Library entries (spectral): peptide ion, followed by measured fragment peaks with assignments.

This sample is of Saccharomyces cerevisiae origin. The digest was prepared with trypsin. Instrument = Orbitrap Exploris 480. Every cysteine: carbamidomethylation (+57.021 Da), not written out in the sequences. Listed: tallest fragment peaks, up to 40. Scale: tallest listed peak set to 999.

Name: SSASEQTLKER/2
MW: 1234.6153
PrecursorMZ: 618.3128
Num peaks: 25
127.160 148
147.076 351 a_2
157.061 260 b_2-H2O
159.077 194 SA internal
175.071 278 b_2
175.119 337 y_1
227.522 147
228.098 367 b_3-H2O
292.510 147
304.160 154 y_2
432.254 242 y_3
443.243 200 y_7-H2O(2+)
495.766 408 y_8(2+)
531.283 470 y_9(2+)
574.800 376 y_10(2+)
600.308 477
601.297 591
609.303 341 p-H2O(2+)
646.383 684 y_5
774.445 912 y_6
903.486 495 y_7
972.510 150 y_8-H2O
981.661 160
990.527 999 y_8
1061.547 573 y_9
Assignment confidence: near certain, 99%